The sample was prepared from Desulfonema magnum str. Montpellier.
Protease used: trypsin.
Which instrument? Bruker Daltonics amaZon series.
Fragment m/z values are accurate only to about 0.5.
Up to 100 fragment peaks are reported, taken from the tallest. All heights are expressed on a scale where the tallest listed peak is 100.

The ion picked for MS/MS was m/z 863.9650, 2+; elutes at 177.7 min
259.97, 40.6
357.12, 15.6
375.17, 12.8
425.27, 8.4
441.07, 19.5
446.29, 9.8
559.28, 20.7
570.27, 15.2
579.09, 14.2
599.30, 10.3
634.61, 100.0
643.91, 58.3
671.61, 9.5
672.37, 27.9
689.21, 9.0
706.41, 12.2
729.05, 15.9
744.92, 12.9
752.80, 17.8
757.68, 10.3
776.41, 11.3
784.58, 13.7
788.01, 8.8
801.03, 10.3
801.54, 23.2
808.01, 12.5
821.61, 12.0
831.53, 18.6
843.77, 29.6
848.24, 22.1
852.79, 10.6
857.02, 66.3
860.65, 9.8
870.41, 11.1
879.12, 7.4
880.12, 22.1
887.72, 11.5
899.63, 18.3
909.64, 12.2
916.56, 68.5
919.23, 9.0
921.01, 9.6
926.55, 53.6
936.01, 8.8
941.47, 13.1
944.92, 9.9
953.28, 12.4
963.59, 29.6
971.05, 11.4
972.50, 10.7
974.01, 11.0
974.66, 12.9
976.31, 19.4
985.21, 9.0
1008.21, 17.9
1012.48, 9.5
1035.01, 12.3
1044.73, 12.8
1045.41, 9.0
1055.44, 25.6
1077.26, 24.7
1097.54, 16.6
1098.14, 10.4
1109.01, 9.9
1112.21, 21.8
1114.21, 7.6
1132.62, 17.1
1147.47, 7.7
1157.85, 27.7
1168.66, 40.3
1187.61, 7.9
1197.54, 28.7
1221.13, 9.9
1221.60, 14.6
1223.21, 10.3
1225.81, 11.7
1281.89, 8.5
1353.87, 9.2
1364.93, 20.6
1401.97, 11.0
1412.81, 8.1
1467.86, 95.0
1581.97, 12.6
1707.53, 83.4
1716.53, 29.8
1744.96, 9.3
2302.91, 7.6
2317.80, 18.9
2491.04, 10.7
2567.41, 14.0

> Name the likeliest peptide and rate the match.
(pyro)-QTLDELKDEIIADLK, 0.99

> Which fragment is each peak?
y(2) = 259.97, y(3) = 375.17, y(4) = 446.29, y(5) = 559.28, y(6) = 672.37, y(7) = 801.54, y(8) = 916.56, y(9) = 1044.73, y(10) = 1157.85, y(11)^2+ = 643.91, y(12) = 1401.97, b(4) = 441.07, b(5) = 570.27, b(8) = 926.55, b(9) = 1055.44, b(10) = 1168.66, b(11) = 1281.89, b(13) = 1467.86, y(7)-NH3 = 784.58